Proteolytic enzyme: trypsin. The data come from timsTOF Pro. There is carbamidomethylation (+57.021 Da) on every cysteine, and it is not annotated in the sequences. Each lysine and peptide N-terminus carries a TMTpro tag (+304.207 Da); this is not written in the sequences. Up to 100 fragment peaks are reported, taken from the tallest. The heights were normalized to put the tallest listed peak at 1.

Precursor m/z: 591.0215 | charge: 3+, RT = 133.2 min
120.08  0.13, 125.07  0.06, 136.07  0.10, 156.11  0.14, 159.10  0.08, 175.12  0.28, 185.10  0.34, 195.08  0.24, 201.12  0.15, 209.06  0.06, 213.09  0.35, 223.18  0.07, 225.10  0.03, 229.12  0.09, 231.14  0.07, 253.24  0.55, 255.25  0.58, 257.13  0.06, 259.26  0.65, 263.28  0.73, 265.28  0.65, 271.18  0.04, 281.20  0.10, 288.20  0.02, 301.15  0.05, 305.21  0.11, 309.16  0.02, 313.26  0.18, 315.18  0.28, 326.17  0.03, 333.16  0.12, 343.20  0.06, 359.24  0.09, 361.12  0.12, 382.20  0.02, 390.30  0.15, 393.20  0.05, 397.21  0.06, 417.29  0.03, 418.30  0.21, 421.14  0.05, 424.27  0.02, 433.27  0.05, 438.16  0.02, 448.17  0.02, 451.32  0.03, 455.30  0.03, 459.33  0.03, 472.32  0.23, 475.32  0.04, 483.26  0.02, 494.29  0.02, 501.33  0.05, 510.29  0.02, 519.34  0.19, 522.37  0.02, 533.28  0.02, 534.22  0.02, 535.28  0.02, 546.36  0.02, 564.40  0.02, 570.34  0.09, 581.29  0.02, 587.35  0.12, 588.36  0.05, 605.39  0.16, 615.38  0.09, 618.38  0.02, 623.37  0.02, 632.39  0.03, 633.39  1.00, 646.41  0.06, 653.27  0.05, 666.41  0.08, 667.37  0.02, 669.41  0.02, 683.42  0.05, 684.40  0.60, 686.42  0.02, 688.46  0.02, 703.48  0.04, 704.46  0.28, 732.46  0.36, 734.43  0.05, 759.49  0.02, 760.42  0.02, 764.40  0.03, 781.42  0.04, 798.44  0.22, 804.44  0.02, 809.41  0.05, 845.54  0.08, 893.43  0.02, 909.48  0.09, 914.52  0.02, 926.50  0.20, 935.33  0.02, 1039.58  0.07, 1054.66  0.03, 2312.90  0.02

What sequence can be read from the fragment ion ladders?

The precursor's neutral mass is 1770.043 Da, given m/z 591.0215 and charge 3+.

y-ion series, C-terminus onward, starting at 19.018 (water plus a proton):
y1 175.12: +156.10 = R
y3 359.24: +184.12 = a mass that would fit A + L/I
y4 472.32: +113.08 = L/I
y5 587.35: +115.03 = D
y6 684.40: +97.05 = P
y7 798.44: +114.04 = N
y8 926.50: +128.06 = Q
y9 1039.58: +113.08 = L/I
Last y ion to MH+: 731.47 = a gap (residues unknown)

Series: b; read from: N-terminus; start: a proton (1.007):
b1 418.30: +417.29 = L/I with the terminal +304.21
b2 519.34: +101.04 = T
b3 633.39: +114.05 = N
b4 732.46: +99.07 = V
b5 845.54: +113.08 = L/I

The steps fix LTNVLQNPDL<gap 184.12>R, where a mass stands for residues that they leave open. L is written for L/I.

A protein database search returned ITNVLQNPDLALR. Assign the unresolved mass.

The gap of 184.12 is AL, calculated 184.121.
Total: 1770.032 Da calculated, 1770.043 Da from the precursor.

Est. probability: 90%
Peaks accounted for: 175.12 y1, 359.24 y3, 472.32 y4, 587.35 y5, 684.40 y6, 798.44 y7, 926.50 y8, 1039.58 y9, 418.30 b1, 519.34 b2, 633.39 b3, 732.46 b4, 845.54 b5, 271.18 y2-NH3, 455.30 y4-NH3, 667.37 y6-NH3, 781.42 y7-NH3, 909.48 y8-NH3, 501.33 b2-H2O, 615.38 b3-H2O, 390.30 a1, 605.39 a3, 704.46 a4, 326.17 internal PDL, 397.21 internal PDLA, 510.29 internal PDLAL, 305.21 whole tag